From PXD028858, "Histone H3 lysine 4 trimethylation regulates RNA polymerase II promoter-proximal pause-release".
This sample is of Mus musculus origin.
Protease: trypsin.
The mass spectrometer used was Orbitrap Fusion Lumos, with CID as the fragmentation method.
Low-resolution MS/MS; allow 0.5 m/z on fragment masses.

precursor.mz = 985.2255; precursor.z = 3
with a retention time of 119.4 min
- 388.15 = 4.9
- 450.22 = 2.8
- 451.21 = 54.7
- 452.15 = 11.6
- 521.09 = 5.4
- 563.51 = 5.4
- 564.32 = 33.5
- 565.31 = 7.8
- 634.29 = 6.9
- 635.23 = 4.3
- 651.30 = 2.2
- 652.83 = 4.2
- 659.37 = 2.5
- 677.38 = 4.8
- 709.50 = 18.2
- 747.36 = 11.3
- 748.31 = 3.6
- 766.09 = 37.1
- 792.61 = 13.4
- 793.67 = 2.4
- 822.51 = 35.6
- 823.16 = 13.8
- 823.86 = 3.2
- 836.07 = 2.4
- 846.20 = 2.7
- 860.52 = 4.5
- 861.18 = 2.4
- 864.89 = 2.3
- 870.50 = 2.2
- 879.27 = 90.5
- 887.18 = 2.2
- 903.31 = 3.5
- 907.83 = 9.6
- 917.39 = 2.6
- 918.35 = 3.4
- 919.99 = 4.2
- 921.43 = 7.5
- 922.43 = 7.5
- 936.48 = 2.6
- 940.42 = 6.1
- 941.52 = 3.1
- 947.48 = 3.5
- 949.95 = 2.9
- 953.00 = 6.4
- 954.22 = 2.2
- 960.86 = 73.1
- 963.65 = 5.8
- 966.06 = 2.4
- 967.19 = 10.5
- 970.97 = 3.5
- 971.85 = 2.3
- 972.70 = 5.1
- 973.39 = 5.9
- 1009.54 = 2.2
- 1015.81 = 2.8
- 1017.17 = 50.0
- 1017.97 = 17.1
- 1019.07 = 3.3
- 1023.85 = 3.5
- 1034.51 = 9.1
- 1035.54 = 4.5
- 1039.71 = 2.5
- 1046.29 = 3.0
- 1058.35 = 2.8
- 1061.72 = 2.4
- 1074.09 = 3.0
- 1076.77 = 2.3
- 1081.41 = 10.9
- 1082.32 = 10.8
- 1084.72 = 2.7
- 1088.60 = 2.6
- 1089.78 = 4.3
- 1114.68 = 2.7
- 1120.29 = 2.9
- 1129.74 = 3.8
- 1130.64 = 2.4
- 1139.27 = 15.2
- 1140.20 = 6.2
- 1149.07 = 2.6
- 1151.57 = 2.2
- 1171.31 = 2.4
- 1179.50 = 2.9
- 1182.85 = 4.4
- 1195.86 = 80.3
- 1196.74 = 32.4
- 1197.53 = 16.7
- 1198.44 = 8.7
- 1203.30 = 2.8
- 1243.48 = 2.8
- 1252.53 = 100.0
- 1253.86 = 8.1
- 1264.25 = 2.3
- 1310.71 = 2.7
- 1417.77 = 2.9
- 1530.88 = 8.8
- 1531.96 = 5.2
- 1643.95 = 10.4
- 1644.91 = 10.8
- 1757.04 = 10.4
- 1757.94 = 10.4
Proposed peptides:
  [+304.2071]-EQNLQEEELLLLYIEDLLK[+304.2071] (firm, 99%)
Mods: a TMTpro tag on the N-terminus and a TMTpro tag on K19
Calculated monoisotopic mass: 2952.6557 Da
Share of listed intensity explained: 67%
Backbone bonds with an ion: 11 of 18
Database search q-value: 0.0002
Protein match: Kinetochore-associated protein 1 (Kntc1, Q8C3Y4)
Species: Mus musculus
Residues the ladder does not order: E1-Q5, E6-L9
Peak annotations:
451.21  y(1)
452.15  y(1) M+1
564.32  y(2)
565.31  y(2) M+1
677.38  y(3)
709.50  b(9)++
766.09  b(10)++
792.61  y(4)
793.67  y(4) M+1
822.51  b(11)++
879.27  b(12)++
917.39  b(5)
921.43  y(5)
960.86  b(13)++
1017.17  b(14)++
1034.51  y(6)
1035.54  y(6) M+1
1081.41  b(15)++
1139.27  b(16)++
1195.86  b(17)++
1252.53  b(18)++
1310.71  y(8)
1417.77  b(9)
1530.88  b(10)
1531.96  b(10) M+1
1643.95  b(11)
1644.91  b(11) M+1
1757.04  b(12)
1757.94  b(12) M+1